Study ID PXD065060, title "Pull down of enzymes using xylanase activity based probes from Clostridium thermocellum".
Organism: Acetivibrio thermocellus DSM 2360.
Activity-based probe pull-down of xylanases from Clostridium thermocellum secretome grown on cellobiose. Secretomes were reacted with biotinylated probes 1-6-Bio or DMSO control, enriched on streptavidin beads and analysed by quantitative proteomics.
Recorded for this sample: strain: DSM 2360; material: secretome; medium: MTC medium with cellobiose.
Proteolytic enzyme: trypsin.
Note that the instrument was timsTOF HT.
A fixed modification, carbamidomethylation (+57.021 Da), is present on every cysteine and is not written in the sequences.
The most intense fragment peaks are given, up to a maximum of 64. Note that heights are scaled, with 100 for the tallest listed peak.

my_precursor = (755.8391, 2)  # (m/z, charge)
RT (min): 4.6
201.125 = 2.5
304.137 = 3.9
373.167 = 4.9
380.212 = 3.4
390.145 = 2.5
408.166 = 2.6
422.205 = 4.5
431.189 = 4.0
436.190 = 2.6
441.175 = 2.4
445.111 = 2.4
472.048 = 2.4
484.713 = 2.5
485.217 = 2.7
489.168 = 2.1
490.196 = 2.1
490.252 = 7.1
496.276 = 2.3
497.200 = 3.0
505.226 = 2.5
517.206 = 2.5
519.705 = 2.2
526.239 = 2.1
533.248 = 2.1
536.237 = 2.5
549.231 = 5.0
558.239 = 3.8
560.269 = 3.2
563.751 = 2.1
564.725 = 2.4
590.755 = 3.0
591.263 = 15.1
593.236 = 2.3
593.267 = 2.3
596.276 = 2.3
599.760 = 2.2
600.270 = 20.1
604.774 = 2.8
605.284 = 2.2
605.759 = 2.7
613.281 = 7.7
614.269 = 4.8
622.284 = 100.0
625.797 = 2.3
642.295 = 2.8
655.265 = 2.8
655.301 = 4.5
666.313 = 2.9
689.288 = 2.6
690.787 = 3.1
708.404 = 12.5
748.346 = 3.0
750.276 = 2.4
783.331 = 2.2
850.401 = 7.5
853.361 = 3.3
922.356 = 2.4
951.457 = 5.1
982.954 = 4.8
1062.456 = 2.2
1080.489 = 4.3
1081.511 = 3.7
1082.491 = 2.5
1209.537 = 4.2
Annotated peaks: 373.167 (y3-H2O); 431.189 (b4); 490.252 (y4); 850.401 (y8); 922.356 (b9); 951.457 (y9); 1080.489 (y10); 1209.537 (y11)
ID: MAVEETGM(+15.99)GVVEDK, 90%
Formula: C61H103N15O25S2; Calculated mass: 1509.6691 Da; Explained intensity: 12%; Bonds covered: 6 of 13; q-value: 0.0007; Source protein: Aldehyde-alcohol dehydrogenase (Cthe_0423, A3DCI2); Protein positions: 60-73; Protein's organism: Acetivibrio thermocellus; Neutral mass: 1509.664 Da